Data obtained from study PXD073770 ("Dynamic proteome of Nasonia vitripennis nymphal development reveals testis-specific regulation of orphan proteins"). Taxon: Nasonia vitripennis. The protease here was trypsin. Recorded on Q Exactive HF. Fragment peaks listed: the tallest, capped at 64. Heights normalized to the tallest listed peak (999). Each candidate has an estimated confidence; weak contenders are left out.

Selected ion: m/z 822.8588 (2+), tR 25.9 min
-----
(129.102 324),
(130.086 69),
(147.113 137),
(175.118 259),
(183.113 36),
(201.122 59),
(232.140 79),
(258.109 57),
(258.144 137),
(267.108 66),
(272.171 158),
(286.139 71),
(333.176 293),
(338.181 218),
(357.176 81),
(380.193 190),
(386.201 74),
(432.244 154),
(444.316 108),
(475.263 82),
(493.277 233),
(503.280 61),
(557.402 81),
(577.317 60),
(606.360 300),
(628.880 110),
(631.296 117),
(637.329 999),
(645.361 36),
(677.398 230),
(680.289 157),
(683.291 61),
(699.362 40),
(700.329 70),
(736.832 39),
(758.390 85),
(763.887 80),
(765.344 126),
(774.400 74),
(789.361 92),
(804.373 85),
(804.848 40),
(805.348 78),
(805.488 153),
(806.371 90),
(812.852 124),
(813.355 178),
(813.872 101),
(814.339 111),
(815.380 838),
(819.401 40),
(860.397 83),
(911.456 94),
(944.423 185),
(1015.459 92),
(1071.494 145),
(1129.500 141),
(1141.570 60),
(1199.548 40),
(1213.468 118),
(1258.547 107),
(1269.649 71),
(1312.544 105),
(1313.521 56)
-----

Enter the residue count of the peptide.
14 residues long.

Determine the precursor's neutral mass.
By the relation M = (m/z − 1.00728) × 2, M is 1643.703 Da.

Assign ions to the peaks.
147.11 -> y1 +K, 333.18 -> y3 +GE, 432.24 -> y4 +V, 645.36 -> y6 +NV, 774.40 -> y7 +E, 911.46 -> y8 +H, 1071.49 -> y9 +C(cam), 1199.55 -> y10 +Q, 680.29 -> y11++ +C(cam), 736.83 -> y12++ +L, 765.34 -> y13++ +G, 286.14 -> b3 +DGL, 1213.47 -> b10, 1312.54 -> b11 +V, 129.10 -> y1-H2O, 130.09 -> y1-NH3, 258.14 -> a3, 814.34 -> precursor-NH3++

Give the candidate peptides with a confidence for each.
DGLC(cam)QC(cam)HENVVGEK
Est. probability: 99%
Lower-ranked matches: none
Apparently also in the isolation window: SGLQENAEPSPAC(cam)QR/2 at m/z 822.37, with 175.12 -> y1, 386.20 -> b4, 631.30 -> y5, 700.33 -> b7, 815.38 -> y7, 944.42 -> y8, 1015.46 -> y9, 1129.50 -> y10, 1258.55 -> y11